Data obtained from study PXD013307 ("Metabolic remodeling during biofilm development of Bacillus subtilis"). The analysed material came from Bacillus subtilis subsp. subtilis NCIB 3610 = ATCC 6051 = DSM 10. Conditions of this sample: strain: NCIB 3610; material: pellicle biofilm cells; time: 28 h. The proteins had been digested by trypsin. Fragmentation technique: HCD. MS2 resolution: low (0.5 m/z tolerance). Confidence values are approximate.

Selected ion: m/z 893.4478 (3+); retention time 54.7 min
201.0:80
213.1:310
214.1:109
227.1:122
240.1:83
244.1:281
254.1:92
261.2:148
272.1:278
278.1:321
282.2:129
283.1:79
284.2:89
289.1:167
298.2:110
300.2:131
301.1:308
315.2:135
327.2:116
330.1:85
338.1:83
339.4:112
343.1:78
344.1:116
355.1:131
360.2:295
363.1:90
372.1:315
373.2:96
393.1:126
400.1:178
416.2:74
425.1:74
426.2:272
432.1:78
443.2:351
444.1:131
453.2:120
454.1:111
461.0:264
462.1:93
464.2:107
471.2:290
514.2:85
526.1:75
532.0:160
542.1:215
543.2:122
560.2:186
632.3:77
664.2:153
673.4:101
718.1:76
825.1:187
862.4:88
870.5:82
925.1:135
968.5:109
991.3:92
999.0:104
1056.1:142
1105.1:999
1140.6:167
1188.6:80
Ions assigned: y(2) at 278.1 | y(3) at 393.1 | y(4) at 464.2 | y(5)++ at 289.1 | y(6) at 664.2 | y(7) at 862.4 | y(7)++ at 432.1 | y(12)++ at 718.1 | y(14)++ at 825.1 | y(16)++ at 925.1 | y(18)++ at 1056.1 | b(3) at 272.1 | b(4) at 400.1 | b(5) at 471.2 | y(5)-NH3 at 560.2 | b(3)-H2O at 254.1 | b(5)-H2O at 453.2 | a(3) at 244.1 | a(4) at 372.1 | a(5) at 443.2
Interpretation: VGDQAPDFTVLTNSLEEK[Butyryl]SLADMK [medium]
Measured neutral mass: 2677.322 Da